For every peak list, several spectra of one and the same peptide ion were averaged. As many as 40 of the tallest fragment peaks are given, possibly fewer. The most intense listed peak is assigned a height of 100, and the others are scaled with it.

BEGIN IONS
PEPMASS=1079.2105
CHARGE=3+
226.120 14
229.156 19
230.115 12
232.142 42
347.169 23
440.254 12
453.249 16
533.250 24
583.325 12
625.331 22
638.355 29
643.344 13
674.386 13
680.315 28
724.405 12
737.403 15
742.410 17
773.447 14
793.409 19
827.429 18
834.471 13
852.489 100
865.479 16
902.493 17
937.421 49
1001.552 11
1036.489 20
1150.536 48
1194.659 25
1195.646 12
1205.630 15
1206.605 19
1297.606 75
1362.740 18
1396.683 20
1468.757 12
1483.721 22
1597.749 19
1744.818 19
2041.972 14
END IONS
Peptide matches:
1) TSIGVGGAVGPINAPTVFNSVFNVEQFWDGR (near certain)
Elemental formula: C147H219N39O44
Protein match: Cytochrome c peroxidase Ccp (ccp, P37197)
Location: 223-253
Explained peaks:
232.142  y2
347.169  y3
533.250  y4
680.315  y5
937.421  y7
1036.489  y8
1150.536  y9
1297.606  y10
1396.683  y11
1483.721  y12
1597.749  y13
1744.818  y14
2041.972  y17
643.344  b8
742.410  b9
1194.659  b14
440.254  b5-H2O
625.331  b8-H2O
724.405  b9-H2O
1195.646  b14 iso1

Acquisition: Taxonomy: Escherichia coli. Fragmented using HCD.